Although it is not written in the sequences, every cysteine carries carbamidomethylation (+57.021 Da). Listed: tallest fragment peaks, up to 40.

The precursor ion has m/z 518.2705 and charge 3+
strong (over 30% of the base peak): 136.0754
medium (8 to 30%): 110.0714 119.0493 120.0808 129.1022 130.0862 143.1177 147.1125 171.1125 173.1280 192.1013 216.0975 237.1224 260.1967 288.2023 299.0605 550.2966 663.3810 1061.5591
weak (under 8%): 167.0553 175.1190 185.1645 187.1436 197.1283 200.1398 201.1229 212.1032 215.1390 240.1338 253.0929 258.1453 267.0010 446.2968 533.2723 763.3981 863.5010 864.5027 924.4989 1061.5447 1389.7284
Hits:
  YTNLHDSYLSVIK | 99%
Modifications: none
Calculated mass: 1551.7933 Da
Backbone bonds with an ion: 6 of 12
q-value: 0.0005
Observed mass: 1551.790 Da
Order taken from the database: T2-L4, D6-L9, S10-V11
Identified fragments: 110.0714 -> immonium H, 129.1022 -> y1-H2O, 130.0862 -> y1-NH3, 136.0754 -> immonium Y, 147.1125 -> y1, 173.1280 -> int. LS-CO, 201.1229 -> int. LS, 215.1390 -> y4-NH3^2, 216.0975 -> int. TN, 237.1224 -> a2, 253.0929 -> int. HD, 260.1967 -> y2, 446.2968 -> y4, 924.4989 -> y8, 1061.5591 -> y9, 1389.7284 -> y12

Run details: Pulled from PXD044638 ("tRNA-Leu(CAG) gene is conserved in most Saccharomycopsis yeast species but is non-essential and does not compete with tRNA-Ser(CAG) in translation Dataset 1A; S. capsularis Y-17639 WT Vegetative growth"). The biological source of the sample is Saccharomycopsis capsularis. Experimental condition: strain: NRRL Y-17639; genotype: wild type; material: cells; medium: YPD agar; time: vegetative growth, 3 days. Digested with trypsin. Acquisition was done on Q Exactive. Charge deconvolution was applied to those fragments whose charge was readable.